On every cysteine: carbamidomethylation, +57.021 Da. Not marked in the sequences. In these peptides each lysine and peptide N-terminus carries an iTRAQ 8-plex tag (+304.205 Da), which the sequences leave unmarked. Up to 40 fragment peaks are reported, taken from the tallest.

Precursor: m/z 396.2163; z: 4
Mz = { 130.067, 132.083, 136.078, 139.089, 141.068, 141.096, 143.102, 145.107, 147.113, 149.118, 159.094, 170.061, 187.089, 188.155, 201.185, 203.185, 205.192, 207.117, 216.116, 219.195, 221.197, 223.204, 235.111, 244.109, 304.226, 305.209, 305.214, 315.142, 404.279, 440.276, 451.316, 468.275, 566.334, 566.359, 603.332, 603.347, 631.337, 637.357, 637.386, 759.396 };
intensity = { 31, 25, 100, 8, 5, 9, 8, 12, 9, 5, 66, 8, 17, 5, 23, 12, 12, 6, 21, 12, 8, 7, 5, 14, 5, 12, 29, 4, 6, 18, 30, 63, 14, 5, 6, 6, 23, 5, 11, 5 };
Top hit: YYAGWADK [99%]
Modified residues: only the fixed ones
Chemical formula: C61[13C]14H108N16[15N]2O19
Monoisotopic mass: 1580.8449 Da
Intensity explained: 30%
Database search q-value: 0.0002
Labelled peaks: int(GW) (244.109), intact tag (305.214), int(AGW) (315.142), a1+ (440.276), y1+ (451.316), b1+ (468.275), a2+ (603.347), b2+ (631.337), y3+ (637.386), b4+ (759.396)

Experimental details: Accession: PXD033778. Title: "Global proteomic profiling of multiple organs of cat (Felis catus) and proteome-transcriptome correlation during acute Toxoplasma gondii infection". The sample analysed here came from Felis catus. The sample: time: 7 days post-infection. Digestion of the proteins employed trypsin. The measurements were made on TripleTOF 5600.